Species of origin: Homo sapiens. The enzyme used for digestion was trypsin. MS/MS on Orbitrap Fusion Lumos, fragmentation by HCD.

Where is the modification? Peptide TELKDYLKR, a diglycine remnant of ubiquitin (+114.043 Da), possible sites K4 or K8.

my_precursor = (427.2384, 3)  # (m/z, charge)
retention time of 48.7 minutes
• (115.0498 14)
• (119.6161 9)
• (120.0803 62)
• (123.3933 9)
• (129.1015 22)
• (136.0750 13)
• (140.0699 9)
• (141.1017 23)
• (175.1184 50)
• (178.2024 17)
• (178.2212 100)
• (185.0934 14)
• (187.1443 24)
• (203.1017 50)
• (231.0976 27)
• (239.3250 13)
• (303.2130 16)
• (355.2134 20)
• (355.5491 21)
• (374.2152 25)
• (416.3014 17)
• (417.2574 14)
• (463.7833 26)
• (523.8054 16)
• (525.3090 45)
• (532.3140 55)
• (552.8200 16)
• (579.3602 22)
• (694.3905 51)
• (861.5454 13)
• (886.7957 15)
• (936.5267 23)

The ions y3 at 416.3014, y4 at 579.3602 and y5 at 694.3905 fit K4 and not K8. The modified site is K4, giving TELK(gg)DYLKR.

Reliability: 99%
Matched peaks: 136.0750 [immonium Y]; 175.1184 [y1]; 203.1017 [a2]; 231.0976 [b2]; 303.2130 [y2]; 416.3014 [y3]; 525.3090 [y7 2+]; 579.3602 [y4]; 694.3905 [y5]; 936.5267 [y6]